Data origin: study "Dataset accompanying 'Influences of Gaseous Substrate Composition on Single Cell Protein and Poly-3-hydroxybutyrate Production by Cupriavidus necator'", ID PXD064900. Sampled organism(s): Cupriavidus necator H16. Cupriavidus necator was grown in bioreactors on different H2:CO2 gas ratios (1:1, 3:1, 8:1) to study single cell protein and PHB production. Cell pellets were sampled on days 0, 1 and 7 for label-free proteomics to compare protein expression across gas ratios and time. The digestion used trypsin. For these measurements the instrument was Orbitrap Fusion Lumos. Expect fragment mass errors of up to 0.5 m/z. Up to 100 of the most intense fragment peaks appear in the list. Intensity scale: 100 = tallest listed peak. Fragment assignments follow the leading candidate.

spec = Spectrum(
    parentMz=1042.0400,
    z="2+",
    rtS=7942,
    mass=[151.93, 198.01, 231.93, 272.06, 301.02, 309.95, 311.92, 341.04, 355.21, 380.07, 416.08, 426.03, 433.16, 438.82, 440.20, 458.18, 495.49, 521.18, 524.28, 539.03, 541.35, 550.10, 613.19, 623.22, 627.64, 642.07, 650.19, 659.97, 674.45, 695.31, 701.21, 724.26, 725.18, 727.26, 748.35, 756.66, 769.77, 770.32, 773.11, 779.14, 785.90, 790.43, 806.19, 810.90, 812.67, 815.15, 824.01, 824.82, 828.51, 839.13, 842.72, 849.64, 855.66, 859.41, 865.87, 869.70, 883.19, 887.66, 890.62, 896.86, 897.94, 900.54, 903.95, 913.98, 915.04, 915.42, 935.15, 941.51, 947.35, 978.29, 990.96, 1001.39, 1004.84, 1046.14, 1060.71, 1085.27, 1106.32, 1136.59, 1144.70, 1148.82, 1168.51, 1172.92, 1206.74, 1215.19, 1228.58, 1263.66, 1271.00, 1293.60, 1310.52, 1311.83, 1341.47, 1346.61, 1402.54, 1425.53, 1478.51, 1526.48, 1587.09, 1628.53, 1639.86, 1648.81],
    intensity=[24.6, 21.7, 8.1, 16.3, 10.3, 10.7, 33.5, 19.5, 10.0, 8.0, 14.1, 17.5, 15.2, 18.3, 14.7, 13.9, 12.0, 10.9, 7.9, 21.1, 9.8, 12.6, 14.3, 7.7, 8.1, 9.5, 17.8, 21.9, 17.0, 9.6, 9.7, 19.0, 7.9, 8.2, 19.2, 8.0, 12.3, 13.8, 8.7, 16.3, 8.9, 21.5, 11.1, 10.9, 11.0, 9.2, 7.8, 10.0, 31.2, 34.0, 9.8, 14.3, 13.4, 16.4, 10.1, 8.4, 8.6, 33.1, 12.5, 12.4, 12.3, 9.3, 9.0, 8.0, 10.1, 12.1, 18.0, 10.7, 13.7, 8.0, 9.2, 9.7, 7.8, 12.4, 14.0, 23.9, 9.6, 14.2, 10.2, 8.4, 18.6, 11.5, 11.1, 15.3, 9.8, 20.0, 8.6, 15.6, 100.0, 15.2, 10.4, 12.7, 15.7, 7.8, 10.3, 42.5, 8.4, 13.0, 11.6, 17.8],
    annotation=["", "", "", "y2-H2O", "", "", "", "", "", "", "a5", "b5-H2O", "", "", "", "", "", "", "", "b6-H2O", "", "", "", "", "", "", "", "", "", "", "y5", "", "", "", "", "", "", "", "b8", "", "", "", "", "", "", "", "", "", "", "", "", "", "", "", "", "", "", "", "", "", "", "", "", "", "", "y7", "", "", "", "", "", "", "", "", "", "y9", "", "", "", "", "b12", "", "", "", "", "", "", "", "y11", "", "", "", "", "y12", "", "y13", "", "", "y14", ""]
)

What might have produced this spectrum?
VTSGVLTDPQGLTLYTFDR
Assignment confidence: almost certain

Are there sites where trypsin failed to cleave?
Zero missed sites.